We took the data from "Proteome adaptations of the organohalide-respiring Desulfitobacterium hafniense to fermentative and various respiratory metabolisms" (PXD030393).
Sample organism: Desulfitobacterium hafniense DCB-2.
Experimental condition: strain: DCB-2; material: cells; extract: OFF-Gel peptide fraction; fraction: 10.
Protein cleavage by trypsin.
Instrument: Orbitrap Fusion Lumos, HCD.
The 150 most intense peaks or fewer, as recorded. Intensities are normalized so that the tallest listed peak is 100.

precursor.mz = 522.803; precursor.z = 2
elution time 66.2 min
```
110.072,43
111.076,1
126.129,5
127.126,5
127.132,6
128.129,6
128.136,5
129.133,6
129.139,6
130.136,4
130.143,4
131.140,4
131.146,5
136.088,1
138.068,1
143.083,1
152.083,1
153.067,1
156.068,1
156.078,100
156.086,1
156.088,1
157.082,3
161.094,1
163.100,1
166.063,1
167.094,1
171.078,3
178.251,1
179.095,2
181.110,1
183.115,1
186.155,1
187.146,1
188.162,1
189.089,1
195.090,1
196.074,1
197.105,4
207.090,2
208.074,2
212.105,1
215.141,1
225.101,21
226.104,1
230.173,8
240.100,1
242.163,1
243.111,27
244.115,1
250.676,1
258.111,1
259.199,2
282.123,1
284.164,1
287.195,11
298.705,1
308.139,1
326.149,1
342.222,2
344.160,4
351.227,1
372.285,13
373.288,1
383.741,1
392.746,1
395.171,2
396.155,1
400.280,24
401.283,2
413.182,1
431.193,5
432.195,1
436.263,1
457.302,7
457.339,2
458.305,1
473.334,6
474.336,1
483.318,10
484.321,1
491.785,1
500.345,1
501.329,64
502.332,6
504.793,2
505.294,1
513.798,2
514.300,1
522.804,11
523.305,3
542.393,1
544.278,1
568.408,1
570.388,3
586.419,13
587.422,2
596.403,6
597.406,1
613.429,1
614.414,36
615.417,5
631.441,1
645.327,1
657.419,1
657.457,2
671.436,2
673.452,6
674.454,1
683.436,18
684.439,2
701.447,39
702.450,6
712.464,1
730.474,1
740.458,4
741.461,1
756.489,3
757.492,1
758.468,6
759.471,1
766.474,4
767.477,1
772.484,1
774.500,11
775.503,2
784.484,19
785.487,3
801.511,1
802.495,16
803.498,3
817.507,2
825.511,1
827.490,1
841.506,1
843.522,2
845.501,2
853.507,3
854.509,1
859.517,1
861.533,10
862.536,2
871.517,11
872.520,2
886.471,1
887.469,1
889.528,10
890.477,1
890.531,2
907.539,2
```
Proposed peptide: [TMT6plex]-GITISTSH (confident)
Modified residues: a TMT 6/10/11-plex tag on the N-terminus
Molecular formula: C42[13C]4H78N11[15N]O15
Theoretical neutral mass: 1043.5814 Da
Share of listed intensity explained: 87%
Cleavages seen: 7 of 7
From protein: Elongation factor Tu (tuf, B8G1W4)
Position in protein: 60-67
Species: Desulfitobacterium hafniense
Cleavage: one end was not made by the enzyme
Fragment assignments:
110.072	immonium H
111.076	immonium H iso1
126.129	tag reporter
127.126	tag reporter
127.132	tag reporter
128.129	tag reporter
128.136	tag reporter
129.133	tag reporter
129.139	tag reporter
130.136	tag reporter
130.143	tag reporter
131.140	tag reporter
131.146	tag reporter
138.068	y1-18
156.078	y1
157.082	y1 iso1
161.094	internal-ST-28
171.078	internal-ST-18
187.146	internal-IT-28
189.089	internal-ST
215.141	internal-IT
225.101	y2-18
226.104	y2-18 iso1
230.173	cleaved tag
243.111	y2
244.115	y2 iso1
259.199	a1
287.195	b1
326.149	y3-18
344.160	y3
372.285	a2
373.288	a2 iso1
400.280	b2
401.283	b2 iso1
413.182	y4-18
431.193	y4
432.195	y4 iso1
473.334	a3
474.336	a3 iso1
483.318	b3-18
484.321	b3-18 iso1
501.329	b3
502.332	b3 iso1
513.798	precursor-18(2+)
514.300	precursor-18(2+) iso1
522.804	precursor(2+)
523.305	precursor(2+) iso1
544.278	y5
586.419	a4
587.422	a4 iso1
596.403	b4-18
597.406	b4-18 iso1
614.414	b4
615.417	b4 iso1
645.327	y6
673.452	a5
674.454	a5 iso1
683.436	b5-18
684.439	b5-18 iso1
701.447	b5
702.450	b5 iso1
774.500	a6
775.503	a6 iso1
784.484	b6-18
785.487	b6-18 iso1
802.495	b6
803.498	b6 iso1
861.533	a7
862.536	a7 iso1
871.517	b7-18
872.520	b7-18 iso1
889.528	b7
890.531	b7 iso1